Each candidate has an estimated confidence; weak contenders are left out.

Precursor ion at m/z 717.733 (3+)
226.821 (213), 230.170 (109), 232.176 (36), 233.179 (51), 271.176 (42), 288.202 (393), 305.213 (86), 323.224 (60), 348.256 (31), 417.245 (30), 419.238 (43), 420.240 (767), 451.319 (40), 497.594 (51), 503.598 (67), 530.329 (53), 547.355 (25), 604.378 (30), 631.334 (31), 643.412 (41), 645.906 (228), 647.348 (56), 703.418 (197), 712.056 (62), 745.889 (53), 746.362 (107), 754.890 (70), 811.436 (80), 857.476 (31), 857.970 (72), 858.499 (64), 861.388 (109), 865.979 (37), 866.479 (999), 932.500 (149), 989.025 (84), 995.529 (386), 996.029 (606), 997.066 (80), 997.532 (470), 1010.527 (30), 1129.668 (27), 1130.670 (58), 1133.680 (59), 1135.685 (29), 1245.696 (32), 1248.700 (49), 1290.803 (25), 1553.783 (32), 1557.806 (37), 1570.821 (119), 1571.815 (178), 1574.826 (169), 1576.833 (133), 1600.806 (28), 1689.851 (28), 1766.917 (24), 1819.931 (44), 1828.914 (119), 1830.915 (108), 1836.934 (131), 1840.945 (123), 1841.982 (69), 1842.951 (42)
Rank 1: [TMTpro]-DPNDDK[TMTpro]NTILEIR (99%)
PTMs: a TMTpro tag on the N-terminus and a TMTpro tag on K6
Chemical formula: C80[13C]14H157N21[15N]4O31
Matched intensity: 48%
Bond coverage: 9 of 12
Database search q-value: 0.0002
From protein: Peptide chain release factor 1 (prfA, Q6MRK9)
Location: 103-115
Organism: Bdellovibrio bacteriovorus
Observed mass: 2150.177 Da
Order not fixed by the main ion series: P2-N3, N7-T8, I12-R13
Peak assignments:
| m/z | ion |
|---|---|
| 288.20 | y2 |
| 417.25 | y3 |
| 530.33 | y4 |
| 643.41 | y5 |
| 858.50 | y7 |
| 1290.80 | y8 |
| 645.91 | y8(2+) |
| 703.42 | y9(2+) |
| 866.48 | y12(2+) |
| 420.24 | b1 |
| 631.33 | b3 |
| 746.36 | b4 |
| 861.39 | b5 |
| 647.35 | b6(2+) |
| 754.89 | b8(2+) |
| 811.44 | b9(2+) |
| 932.50 | b11(2+) |
| 271.18 | y2-NH3 |
| 857.48 | y12-H2O(2+) |
| 857.97 | y12-NH3(2+) |
| 745.89 | b8-H2O(2+) |
| 712.06 | precursor-NH3(3+) |
| 305.21 | whole tag |

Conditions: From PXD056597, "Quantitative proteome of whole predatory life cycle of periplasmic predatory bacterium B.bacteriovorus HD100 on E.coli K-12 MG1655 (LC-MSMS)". Material from Bdellovibrio bacteriovorus HD100 was analysed. Experimental condition: strain: HD100 and K-12 MG1655; material: cell pellet; genotype: wild type; medium: Ca/HEPES buffer. Protease for the digest: trypsin. Mass spectrometer used: Orbitrap Fusion Lumos.